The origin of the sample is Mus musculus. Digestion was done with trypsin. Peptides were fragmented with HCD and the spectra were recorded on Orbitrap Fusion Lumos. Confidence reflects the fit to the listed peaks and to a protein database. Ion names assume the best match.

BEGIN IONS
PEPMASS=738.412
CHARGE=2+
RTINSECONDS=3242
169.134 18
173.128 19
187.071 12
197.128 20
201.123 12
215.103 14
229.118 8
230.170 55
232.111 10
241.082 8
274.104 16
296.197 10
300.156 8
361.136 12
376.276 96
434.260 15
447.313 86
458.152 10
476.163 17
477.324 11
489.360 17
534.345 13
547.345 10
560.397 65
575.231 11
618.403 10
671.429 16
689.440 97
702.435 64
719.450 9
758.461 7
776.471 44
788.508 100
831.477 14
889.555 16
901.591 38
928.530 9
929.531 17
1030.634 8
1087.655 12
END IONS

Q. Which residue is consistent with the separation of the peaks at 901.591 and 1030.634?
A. The spacing of 129.043 matches glutamate (E), whose residue mass is 129.043.

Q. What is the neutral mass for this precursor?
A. 1474.809 Da, i.e. (m/z − 1.00728) × 2.

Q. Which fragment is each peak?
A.
788.508	y(5)
689.440	y(4)
376.276	y(1)
447.313	y(2)
560.397	y(3)
230.170	intact tag
901.591	y(6)
274.104	internal SGE
671.429	y(4)-H2O
215.103	b(2)
361.136	internal SSGE
187.071	internal GE
1087.655	y(8)
201.123	internal VE-CO
575.231	b(6)
1030.634	y(7)
229.118	internal VE
300.156	internal GEI

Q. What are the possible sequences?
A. VDSSGEIVELAK(tmt) - 0.99